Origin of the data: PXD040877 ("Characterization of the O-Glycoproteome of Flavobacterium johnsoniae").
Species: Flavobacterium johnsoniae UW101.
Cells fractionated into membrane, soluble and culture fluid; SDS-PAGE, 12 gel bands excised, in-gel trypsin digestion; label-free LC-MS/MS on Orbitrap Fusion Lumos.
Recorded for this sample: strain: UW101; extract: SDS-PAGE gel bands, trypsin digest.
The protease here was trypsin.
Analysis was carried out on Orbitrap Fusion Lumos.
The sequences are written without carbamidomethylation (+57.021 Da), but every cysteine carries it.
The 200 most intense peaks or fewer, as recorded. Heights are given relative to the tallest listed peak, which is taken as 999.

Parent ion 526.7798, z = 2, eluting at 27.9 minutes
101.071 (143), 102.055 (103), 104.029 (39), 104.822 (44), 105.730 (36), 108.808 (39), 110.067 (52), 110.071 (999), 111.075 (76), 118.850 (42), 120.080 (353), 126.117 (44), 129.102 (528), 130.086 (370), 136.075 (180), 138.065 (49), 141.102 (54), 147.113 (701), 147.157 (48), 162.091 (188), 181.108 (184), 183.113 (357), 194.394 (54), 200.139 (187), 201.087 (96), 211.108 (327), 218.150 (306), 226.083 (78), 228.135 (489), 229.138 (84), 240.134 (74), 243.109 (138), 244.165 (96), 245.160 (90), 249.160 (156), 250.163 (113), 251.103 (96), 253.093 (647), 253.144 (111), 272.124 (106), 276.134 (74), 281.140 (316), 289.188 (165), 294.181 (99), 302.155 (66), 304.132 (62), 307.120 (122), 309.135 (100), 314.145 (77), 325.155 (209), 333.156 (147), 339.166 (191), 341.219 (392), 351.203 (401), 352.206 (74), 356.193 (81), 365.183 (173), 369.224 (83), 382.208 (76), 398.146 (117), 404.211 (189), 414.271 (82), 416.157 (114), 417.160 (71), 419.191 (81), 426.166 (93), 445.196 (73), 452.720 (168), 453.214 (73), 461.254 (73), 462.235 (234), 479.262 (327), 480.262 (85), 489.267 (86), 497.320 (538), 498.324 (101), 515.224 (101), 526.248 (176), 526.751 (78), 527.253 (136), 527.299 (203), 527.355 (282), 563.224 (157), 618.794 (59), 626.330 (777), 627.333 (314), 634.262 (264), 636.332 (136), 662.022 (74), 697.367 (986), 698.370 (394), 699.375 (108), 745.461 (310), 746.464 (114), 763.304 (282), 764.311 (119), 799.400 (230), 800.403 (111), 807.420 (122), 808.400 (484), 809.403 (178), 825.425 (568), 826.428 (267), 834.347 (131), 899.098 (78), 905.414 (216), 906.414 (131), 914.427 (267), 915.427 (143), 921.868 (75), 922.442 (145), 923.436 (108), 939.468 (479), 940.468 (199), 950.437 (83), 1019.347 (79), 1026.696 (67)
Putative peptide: LNQAFQGFK (very high, 99%)
Mods: none; Formula: C49H73N13O13; Theoretical neutral mass: 1051.5451 Da; Protein match: Peptidase S41, subfamily S41A unassigned peptidases (Fjoh_0093, A5FNT1); Order taken from the database: none
Identified fragments: 147.11 y1+, 294.18 y2+, 351.20 y3+, 479.26 y4+, 240.13 y4++, 626.33 y5+, 697.37 y6+, 825.43 y7+, 939.47 y8+, 228.14 b2+, 356.19 b3+, 129.10 y1-H2O+, 130.09 y1-NH3+, 461.25 y4-H2O+, 462.24 y4-NH3+, 808.40 y7-NH3+, 922.44 y8-NH3+, 211.11 b2-NH3+, 339.17 b3-NH3+, 200.14 a2+, 314.15 int(NQA), 333.16 int(FQG), 101.07 immonium Q, 120.08 immonium F, 229.14 b2+ isotope, 352.21 y3+ isotope, 480.26 y4+ isotope, 627.33 y5+ isotope, 698.37 y6+ isotope, 699.38 y6+ 2nd isotope, 809.40 y7-NH3+ isotope, 826.43 y7+ isotope, 940.47 y8+ isotope